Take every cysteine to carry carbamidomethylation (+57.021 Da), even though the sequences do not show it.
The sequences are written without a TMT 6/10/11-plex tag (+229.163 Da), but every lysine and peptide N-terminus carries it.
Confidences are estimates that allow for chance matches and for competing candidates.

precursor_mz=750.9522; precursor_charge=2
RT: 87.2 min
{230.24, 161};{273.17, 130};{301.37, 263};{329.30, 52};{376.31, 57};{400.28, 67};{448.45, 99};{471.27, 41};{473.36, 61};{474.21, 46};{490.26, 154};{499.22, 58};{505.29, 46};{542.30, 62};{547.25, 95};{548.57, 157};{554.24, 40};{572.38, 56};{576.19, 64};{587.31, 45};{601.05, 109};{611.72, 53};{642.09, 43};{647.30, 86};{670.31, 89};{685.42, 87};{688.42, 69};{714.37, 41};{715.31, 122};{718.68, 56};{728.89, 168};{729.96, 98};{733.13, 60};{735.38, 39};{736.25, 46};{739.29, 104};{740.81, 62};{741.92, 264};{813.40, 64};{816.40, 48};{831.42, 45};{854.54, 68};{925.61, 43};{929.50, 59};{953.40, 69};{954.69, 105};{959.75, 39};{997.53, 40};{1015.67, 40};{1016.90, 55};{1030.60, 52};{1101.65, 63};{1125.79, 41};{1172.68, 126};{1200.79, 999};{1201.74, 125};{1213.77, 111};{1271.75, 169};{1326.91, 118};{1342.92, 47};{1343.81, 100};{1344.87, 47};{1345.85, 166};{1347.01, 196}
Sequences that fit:
#1 APSSLQTTVVIR, high
Elemental formula: C63[13C]4H118N17[15N]O20
Precursor mass error: +1.6 ppm
Intensity explained: 39%
Backbone bonds with an ion: 8 of 11
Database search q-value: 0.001
Observed mass: 1499.890 Da
Fragment matches: y11+ = 1200.79 | parent-H2O++ = 741.92 | b1+ = 301.37 | a1+ = 273.17 | y11+ 13C = 1201.74 | b11+ = 1326.91 | b10+ = 1213.77 | y11++ = 601.05 | b5+ = 685.42 | y6+ = 688.42 | b6+ = 813.40 | b4+ = 572.38 | y5+ = 587.31 | b8+ = 1015.67 | b8-H2O+ = 997.53

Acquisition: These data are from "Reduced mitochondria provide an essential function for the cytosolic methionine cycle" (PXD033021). Organism of origin: Paratrimastix pyriformis. Sample conditions: material: cells; tmt channels: differential centrifugation subcellular fractions (LOPIT). Peptides were generated by digestion with trypsin. Setup: Orbitrap Fusion, CID. MS2 resolution: low (0.5 m/z tolerance).